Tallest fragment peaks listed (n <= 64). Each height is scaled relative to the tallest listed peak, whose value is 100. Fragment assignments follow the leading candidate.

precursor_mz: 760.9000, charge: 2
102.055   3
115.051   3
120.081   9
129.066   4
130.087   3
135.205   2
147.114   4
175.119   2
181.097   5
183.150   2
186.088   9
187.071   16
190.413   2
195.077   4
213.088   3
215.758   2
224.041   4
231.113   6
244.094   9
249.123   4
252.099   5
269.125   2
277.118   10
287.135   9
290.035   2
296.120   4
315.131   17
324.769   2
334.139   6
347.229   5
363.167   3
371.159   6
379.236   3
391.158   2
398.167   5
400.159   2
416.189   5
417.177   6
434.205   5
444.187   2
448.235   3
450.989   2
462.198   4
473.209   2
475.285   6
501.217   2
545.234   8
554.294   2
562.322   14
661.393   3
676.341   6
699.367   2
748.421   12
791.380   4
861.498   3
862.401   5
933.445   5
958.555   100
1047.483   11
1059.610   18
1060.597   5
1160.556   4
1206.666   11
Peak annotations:
- 147.114: y1 +K
- 347.229: y3 +SL
- 475.285: y5 +GA
- 562.322: y6 +S
- 661.393: y7 +V
- 748.421: y8 +S
- 861.498: y9 +L
- 958.555: y10 +P
- 1059.610: y11 +T
- 1206.666: y12 +F
- 129.066: b2 +AG
- 186.088: b3 +G
- 315.131: b4 +E
- 462.198: b5 +F
- 130.087: y1-17
- 444.187: b5-18
- 545.234: b6-18
- 287.135: a4
- 434.205: a5
- 115.051: internal GG
- 187.071: internal GE
- 231.113: internal FT-18
- 244.094: internal GGE
- 249.123: internal FT
- 277.118: internal EF
- 334.139: internal GEF
- 102.055: imm(E)
- 120.081: imm(F)
Assignment: AGGEFTPLSVSGASLK (0.99)
Mods: none
Elemental formula: C67H109N17O23
Error: -1.8 ppm
Bond coverage: 12 of 15
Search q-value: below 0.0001
Protein match: 3-phosphoshikimate 1-carboxyvinyltransferase (aroA, P20691)
Residues: 139-154
Protein's organism: Bacillus subtilis
Precursor neutral mass: 1519.785 Da
Order not shown by the fragments: A1-G2, G12-A13, S14-L15

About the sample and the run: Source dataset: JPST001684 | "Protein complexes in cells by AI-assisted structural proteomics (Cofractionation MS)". The sample was obtained from Bacillus subtilis subsp. subtilis str. 168. Digestion was done with trypsin. What were the spectra measured on? Q Exactive.